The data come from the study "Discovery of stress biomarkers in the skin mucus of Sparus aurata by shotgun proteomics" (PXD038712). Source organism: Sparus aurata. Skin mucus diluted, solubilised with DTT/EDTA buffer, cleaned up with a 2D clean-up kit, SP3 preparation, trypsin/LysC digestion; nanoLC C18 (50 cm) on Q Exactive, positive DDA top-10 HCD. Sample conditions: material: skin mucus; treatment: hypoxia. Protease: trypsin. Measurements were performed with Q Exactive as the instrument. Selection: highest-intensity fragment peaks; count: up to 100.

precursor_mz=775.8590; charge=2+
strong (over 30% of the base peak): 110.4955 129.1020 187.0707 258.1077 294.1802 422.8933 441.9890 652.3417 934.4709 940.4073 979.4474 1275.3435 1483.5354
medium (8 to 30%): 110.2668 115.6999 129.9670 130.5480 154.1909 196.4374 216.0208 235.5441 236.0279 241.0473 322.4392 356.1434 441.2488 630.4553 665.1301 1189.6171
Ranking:
1) ADAADKPDDPNFFK [90%]
Molecular formula: C69H99N17O24
Precursor mass error: -0.9 ppm
Backbone bonds with an ion: 6 of 13
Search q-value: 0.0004
Precursor neutral mass: 1549.703 Da
Cleavage: one end was not made by the enzyme
Annotation:
y8	979.4474
y1-H2O	129.1020
y5	652.3417
b3	258.1077
y2	294.1802
b2	187.0707
y3	441.2488